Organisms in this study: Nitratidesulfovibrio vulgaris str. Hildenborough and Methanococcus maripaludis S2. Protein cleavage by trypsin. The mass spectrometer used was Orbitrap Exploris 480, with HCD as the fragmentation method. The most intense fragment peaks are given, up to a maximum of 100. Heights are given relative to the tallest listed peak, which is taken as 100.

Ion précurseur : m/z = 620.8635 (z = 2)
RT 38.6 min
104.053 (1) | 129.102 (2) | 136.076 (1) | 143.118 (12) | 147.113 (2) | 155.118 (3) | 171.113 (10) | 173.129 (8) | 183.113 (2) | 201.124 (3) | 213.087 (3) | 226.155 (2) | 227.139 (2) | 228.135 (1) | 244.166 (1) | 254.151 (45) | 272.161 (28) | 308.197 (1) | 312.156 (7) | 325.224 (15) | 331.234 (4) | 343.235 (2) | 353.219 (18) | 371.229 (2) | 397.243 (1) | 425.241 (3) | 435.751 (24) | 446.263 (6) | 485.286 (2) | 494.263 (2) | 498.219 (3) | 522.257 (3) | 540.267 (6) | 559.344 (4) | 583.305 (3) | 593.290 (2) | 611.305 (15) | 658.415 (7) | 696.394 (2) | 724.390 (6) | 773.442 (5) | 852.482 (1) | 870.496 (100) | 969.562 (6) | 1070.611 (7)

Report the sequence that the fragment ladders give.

From precursor m/z 620.8635 and charge 2+, the neutral mass comes to 1239.712 Da.

y ladder as read from the C-terminus, with water plus a proton (19.018) as the base:
y1 147.113: +128.095 = K
y3 331.234: +184.121 = tentatively A + L/I, order unknown
y4 446.263: +115.029 = D
y5 559.344: +113.081 = L/I
y6 658.415: +99.071 = V
y7 773.442: +115.027 = D
y8 870.496: +97.054 = P
y9 969.562: +99.066 = V
y10 1070.611: +101.049 = T
Final y -> MH+: 170.11 = tentatively A + V, or G + L/I, order unknown

b series, N-terminal end first, starting from the mass of a proton (1.007):
b2 171.113: +170.106 = tentatively A + V, or G + L/I, order unknown
b3 272.161: +101.048 = T
b4 371.229: +99.068 = V
b6 583.305: +212.076 = tentatively D + P, order unknown

So far the sequence reads [170.106]TVPDVLD[184.121]K, with masses in place of the unread parts. L = Leu or Ile.

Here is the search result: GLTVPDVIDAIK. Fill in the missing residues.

GL accounts for the 170.106 gap (calc. 170.106).
AI accounts for the 184.121 gap (calc. 184.121).
Its calculated mass is 1239.707 Da, and the precursor gives 1239.712.

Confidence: very high
Peak assignments: 129.10 is y1-H2O+, 143.12 is a2+, 147.11 is y1+, 171.11 is b2+, 173.13 is TV-CO internal, 183.11 is TV-H2O internal, 201.12 is TV internal, 213.09 is PD internal, 244.17 is a3+, 254.15 is b3-H2O+, 272.16 is b3+, 312.16 is VPD internal, 331.23 is y3+, 343.24 is a4+, 353.22 is b4-H2O+, 371.23 is b4+, 425.24 is PDVI internal, 435.75 is y8++, 446.26 is y4+, 485.29 is y9++, 540.27 is PDVID internal, 559.34 is y5+, 583.31 is b6+, 611.31 is PDVIDA internal, 658.42 is y6+, 773.44 is y7+, 852.48 is y8-H2O+, 870.50 is y8+, 969.56 is y9+, 1070.61 is y10+